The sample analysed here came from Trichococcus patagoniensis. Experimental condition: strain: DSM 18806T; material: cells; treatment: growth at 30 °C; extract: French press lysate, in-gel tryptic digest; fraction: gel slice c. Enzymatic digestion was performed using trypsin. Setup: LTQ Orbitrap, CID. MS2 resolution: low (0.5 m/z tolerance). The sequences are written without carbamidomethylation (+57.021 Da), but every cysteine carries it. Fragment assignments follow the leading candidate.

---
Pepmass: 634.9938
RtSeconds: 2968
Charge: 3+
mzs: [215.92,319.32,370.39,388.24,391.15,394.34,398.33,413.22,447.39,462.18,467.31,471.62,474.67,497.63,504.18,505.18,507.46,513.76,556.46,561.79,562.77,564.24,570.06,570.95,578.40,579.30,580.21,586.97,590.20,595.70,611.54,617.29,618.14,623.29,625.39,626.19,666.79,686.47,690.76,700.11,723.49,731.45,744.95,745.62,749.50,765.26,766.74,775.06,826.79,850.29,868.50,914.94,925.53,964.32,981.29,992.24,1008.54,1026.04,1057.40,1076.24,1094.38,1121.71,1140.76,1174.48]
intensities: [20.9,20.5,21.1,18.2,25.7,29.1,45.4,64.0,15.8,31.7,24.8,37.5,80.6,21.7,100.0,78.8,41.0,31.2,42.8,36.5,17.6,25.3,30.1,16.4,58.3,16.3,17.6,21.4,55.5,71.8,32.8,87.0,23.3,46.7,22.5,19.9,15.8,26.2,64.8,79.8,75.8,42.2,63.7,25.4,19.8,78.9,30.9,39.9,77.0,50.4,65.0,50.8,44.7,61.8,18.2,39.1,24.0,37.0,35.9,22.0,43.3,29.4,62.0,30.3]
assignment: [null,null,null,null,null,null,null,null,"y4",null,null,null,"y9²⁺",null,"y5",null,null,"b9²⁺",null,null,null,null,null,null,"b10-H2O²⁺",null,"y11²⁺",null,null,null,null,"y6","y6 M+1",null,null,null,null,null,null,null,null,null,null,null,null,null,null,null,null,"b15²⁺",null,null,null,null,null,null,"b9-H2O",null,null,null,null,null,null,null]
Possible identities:
1. QWDTTLPLAM[+15.9949]IIGNEGK | 90%
Modifications: oxidation on M10
Formula: C84H135N21O27S
Mass error: +2.0 ppm
Bond coverage: 7 of 16
Protein: 23S rRNA (Guanosine2251-2'-O)-methyltransferase (C8U37_11167, A0A2T5IJJ1)
Species: Trichococcus patagoniensis
Residues the ladder does not order: Q1-L6, P7-L8, M10-I11, N14-E15, G16-K17